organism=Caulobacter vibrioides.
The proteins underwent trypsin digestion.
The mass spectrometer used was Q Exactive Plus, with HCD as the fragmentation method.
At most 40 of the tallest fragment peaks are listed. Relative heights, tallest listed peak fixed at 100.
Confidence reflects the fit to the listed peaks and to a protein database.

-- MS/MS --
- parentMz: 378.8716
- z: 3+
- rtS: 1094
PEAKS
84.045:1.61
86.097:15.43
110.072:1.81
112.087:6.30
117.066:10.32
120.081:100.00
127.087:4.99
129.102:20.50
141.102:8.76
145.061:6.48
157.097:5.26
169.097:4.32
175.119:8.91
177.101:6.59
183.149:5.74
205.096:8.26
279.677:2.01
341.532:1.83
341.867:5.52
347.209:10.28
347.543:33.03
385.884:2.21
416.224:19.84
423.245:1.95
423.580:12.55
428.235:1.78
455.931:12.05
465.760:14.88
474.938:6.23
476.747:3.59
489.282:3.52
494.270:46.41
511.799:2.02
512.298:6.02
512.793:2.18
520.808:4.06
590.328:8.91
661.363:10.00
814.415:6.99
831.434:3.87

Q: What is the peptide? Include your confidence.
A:
* FGVGSEINRR [99%]

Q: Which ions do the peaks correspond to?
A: 84.05 imm E-H2O; 86.10 imm L/I; 112.09 imm R-NH3; 117.07 internal-GS-CO; 120.08 imm F; 129.10 internal-GV-CO; 145.06 internal-GS; 157.10 internal-GV; 175.12 y1+; 177.10 a2+; 205.10 b2+; 279.68 y4++; 416.22 y7++; 428.24 y3-NH3+; 465.76 y8++; 494.27 y9++; 814.42 y7-NH3+; 831.43 y7+

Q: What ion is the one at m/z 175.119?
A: m/z 175.119, ion y1+, the last residue (R), charge 1+.